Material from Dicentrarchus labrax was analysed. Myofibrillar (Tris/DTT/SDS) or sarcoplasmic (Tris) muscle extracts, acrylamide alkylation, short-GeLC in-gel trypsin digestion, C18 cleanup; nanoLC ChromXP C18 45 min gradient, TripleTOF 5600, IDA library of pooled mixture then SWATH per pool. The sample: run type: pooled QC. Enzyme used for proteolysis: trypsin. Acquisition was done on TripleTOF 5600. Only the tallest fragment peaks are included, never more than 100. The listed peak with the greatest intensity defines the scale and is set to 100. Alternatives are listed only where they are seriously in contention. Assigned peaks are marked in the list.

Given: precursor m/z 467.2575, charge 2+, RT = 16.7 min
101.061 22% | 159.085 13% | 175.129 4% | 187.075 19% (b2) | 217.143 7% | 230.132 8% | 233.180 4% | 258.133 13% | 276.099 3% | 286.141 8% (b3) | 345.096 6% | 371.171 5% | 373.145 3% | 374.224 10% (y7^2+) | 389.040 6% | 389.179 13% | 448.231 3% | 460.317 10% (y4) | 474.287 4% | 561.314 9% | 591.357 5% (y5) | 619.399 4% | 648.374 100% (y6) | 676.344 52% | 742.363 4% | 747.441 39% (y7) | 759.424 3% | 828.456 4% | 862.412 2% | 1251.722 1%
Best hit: DAVGMSLIK
Certainty: high, 98%
Mods: none
Elemental formula: C40H72N10O13S
Backbone bonds with an ion: 4 of 8
Neutral mass: 932.500 Da
Order not shown by the fragments: D1-A2, S6-K9